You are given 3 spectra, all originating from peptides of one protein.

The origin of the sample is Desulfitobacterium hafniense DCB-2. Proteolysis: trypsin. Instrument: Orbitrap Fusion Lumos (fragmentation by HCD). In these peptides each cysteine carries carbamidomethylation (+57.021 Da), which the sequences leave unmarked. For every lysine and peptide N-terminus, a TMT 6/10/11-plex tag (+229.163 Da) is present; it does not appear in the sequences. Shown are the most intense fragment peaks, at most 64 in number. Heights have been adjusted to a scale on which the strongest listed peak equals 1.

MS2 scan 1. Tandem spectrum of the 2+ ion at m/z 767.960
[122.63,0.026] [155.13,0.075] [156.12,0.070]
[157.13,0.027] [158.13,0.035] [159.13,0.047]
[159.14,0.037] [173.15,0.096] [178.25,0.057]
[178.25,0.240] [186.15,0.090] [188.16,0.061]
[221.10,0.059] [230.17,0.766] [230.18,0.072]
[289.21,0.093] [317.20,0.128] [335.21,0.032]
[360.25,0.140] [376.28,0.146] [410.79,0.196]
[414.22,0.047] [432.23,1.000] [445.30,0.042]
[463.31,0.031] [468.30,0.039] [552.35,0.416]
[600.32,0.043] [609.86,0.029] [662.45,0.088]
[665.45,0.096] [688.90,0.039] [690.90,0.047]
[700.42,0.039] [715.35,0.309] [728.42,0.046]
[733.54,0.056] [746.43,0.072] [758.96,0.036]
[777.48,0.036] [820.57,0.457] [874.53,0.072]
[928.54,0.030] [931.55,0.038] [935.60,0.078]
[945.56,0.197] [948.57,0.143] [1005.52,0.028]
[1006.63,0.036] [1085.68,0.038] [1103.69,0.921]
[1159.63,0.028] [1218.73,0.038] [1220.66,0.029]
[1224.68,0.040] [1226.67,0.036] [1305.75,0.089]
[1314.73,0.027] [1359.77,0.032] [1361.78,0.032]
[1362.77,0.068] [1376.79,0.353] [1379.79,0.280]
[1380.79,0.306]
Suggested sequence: SDPADSKK (0.99)
Fragment ions: 376.28 (y(1)) | 733.54 (y(2)) | 820.57 (y(3)) | 935.60 (y(4)) | 468.30 (y(4) 2+) | 1006.63 (y(5)) | 1103.69 (y(6)) | 552.35 (y(6) 2+) | 609.86 (y(7) 2+) | 317.20 (b(1)) | 432.23 (b(2)) | 600.32 (b(4)) | 715.35 (b(5)) | 1159.63 (b(7)) | 1085.68 (y(6)-H2O) | 414.22 (b(2)-H2O) | 289.21 (a(1)) | 758.96 (prec-H2O 2+) | 445.30 (int(SK)) | 728.42 (int(PADSK)) | 230.17 (cleaved tag)

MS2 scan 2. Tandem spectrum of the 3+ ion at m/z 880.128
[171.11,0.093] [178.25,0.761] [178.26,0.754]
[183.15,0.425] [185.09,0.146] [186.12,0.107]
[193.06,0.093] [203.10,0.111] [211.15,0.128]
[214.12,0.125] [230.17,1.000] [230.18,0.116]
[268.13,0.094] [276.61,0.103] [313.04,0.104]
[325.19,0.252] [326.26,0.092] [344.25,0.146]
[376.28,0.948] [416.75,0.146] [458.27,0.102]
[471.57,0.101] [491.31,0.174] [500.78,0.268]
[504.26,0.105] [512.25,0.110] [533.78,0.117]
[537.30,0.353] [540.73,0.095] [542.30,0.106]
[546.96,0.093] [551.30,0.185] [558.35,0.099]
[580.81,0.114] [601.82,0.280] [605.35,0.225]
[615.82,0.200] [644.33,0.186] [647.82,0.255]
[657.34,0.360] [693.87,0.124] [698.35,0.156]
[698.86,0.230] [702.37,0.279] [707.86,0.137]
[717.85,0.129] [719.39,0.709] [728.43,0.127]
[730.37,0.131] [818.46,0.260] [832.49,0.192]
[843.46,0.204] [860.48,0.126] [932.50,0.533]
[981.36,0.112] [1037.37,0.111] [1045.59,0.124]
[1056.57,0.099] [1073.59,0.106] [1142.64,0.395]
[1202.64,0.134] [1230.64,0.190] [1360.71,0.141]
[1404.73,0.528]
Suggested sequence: RTGTTNM[+15.9949]GTETTPINVNNDK (0.99)
Fragment ions: 376.28 (y(1)) | 491.31 (y(2)) | 605.35 (y(3)) | 719.39 (y(4)) | 818.46 (y(5)) | 932.50 (y(6)) | 1045.59 (y(7)) | 1142.64 (y(8)) | 860.48 (b(6)) | 504.26 (b(7) 2+) | 647.82 (b(10) 2+) | 698.35 (b(11) 2+) | 702.37 (y(4)-NH3) | 728.43 (b(5)-H2O) | 843.46 (b(6)-NH3) | 1230.64 (b(10)-CH4SO) | 832.49 (a(6)) | 325.19 (int(PIN)) | 230.17 (cleaved tag)

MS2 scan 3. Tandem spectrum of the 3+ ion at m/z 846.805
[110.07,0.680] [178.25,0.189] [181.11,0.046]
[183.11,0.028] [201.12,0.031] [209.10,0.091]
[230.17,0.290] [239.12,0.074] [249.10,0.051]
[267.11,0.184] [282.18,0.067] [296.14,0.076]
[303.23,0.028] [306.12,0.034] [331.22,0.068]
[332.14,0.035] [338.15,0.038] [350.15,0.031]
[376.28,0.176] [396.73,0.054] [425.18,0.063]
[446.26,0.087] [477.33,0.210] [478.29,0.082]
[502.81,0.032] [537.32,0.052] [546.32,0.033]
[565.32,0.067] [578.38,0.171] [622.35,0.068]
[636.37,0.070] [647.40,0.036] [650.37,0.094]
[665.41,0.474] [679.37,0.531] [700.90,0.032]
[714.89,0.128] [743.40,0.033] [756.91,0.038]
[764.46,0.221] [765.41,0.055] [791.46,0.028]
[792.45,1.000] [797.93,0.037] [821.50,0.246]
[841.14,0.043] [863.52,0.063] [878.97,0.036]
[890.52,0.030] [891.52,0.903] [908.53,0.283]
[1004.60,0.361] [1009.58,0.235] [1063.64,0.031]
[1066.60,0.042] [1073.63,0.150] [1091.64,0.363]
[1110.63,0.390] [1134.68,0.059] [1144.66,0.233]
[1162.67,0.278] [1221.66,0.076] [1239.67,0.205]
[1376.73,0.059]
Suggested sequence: TFSGGIVISAHETTSGVSTTK (0.99)
Fragment ions: 376.28 (y(1)) | 477.33 (y(2)) | 578.38 (y(3)) | 665.41 (y(4)) | 821.50 (y(6)) | 908.53 (y(7)) | 1009.58 (y(8)) | 1110.63 (y(9)) | 1239.67 (y(10)) | 1376.73 (y(11)) | 331.22 (b(1)) | 478.29 (b(2)) | 565.32 (b(3)) | 622.35 (b(4)) | 679.37 (b(5)) | 792.45 (b(6)) | 891.52 (b(7)) | 1004.60 (b(8)) | 1091.64 (b(9)) | 1162.67 (b(10)) | 650.37 (b(11) 2+) | 714.89 (b(12) 2+) | 765.41 (b(13) 2+) | 647.40 (y(4)-H2O) | 890.52 (y(7)-H2O) | 1221.66 (y(10)-H2O) | 1073.63 (b(9)-H2O) | 1144.66 (b(10)-H2O) | 878.97 (b(16)-H2O 2+) | 303.23 (a(1)) | 764.46 (a(6)) | 863.52 (a(7)) | 1063.64 (a(9)) | 1134.68 (a(10)) | 841.14 (prec-NH3 3+) | 181.11 (int(AH-CO)) | 183.11 (int(IS-H2O)) | 201.12 (int(IS)) | 209.10 (int(AH)) | 239.12 (int(HE-CO)) | 249.10 (int(HE-H2O)) | 267.11 (int(HE)) | 296.14 (int(SAH)) | 338.15 (int(AHE)) | 425.18 (int(SAHE)) | 110.07 (imm. H) | 230.17 (cleaved tag)

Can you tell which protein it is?
Putative cell wall binding repeat 2-containing protein (Dhaf_4483, B8FWI6).

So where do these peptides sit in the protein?
TFSGGIVISAHETTSGVSTTK (473-493), SDPADSKK (577-584), RTGTTNMGTETTPINVNNDK (818-837).

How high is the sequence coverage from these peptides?
Coverage 4% (49/1135 residues).